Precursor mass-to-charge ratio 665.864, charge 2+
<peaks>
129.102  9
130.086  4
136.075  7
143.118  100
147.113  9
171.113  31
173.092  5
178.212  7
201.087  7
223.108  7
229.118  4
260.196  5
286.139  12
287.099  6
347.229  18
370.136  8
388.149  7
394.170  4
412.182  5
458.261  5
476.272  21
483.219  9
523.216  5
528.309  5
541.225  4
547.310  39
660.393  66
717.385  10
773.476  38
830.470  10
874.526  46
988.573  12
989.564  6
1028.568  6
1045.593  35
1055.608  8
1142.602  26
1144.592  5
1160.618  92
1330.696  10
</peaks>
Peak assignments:
* 147.113 = y1 +K
* 260.196 = y2 +L
* 347.229 = y3 +S
* 476.272 = y4 +E
* 547.310 = y5 +A
* 660.393 = y6 +L
* 773.476 = y7 +I
* 874.526 = y8 +T
* 988.573 = y9 +N
* 1045.593 = y10 +G
* 1160.618 = y11 +D
* 171.113 = b2 +GI
* 286.139 = b3 +D
* 129.102 = y1-H2O
* 130.086 = y1-NH3
* 458.261 = y4-H2O
* 1028.568 = y10-NH3
* 1142.602 = y11-H2O
* 541.225 = b6-NH3
* 143.118 = a2
* 173.092 = internal-AE-CO
* 201.087 = internal-AE
* 229.118 = internal-ID
* 287.099 = internal-DGN
* 388.149 = internal-DGNT
Proposed sequence: GIDGNTILAESLK - firm
PTMs: none; Elemental formula: C57H99N15O21; Share of listed intensity explained: 85%; Cleavages seen: 11 of 12; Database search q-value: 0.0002; Neutral mass: 1329.713 Da; Residues whose order the peaks leave open: G1-I2

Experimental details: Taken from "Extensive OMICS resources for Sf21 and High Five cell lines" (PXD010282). Species listed for the study: Spodoptera frugiperda and Trichoplusia ni. Sample details: strain: High Five; material: cells; extract: tryptic peptides, high pH reversed-phase prefractionated; method: MaxQuant Andromeda peak list, HCD FTMS. The protein sample was treated with trypsin for digestion. These are deconvoluted peaks, so an ion of higher charge, the precursor included, can appear at its 1+ m/z.